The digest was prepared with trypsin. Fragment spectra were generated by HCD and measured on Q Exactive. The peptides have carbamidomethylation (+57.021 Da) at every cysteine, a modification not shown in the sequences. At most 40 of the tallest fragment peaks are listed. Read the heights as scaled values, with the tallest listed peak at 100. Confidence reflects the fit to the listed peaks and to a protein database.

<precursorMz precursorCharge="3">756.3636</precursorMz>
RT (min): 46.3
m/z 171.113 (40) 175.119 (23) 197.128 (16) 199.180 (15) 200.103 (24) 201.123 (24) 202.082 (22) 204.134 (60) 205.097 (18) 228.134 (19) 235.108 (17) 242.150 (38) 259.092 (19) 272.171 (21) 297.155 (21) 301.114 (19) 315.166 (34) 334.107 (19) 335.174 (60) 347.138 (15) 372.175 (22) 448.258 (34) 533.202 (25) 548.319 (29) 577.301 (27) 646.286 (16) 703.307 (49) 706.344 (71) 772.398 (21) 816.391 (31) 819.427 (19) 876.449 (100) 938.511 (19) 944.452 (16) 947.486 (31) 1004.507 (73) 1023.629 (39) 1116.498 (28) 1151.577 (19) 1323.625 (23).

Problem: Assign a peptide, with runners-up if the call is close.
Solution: GIAQM[+15.9949]ADIQGDFGAGIEELMGK (secure)

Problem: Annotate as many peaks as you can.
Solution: 876.449: y8+, 1004.507: y10+, 706.344: y6+, 335.174: y3+, 204.134: y2+, 703.307: b7+, 171.113: b2+, 242.150: b3+, 448.258: y4+, 947.486: y9+, 816.391: b8+, 1116.498: b11+, 577.301: y5+, 200.103: int AQ, 1323.625: y13+, 372.175: int IEE, 819.427: y7+, 301.114: int QGD, 259.092: int EE, 1151.577: y11+, 334.107: int M[+15.9949]AD, 205.097: int FG, 944.452: b9+, 347.138: int AQM[+15.9949]

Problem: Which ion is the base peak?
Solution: The annotation at m/z 876.449 is y8+, which stands for the last 8 residues (GIEELMGK), charge 1+.

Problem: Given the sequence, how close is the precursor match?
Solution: The calculated m/z comes out at 756.3609, for an error of +3.5 ppm.

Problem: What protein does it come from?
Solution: AAA domain-containing protein (Cthe_3191, A3DKA7, Acetivibrio thermocellus), residues 381 to 402.

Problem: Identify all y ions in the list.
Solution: y2, y3, y4, y5, y6, y7, y8, y9, y10, y11 and y13.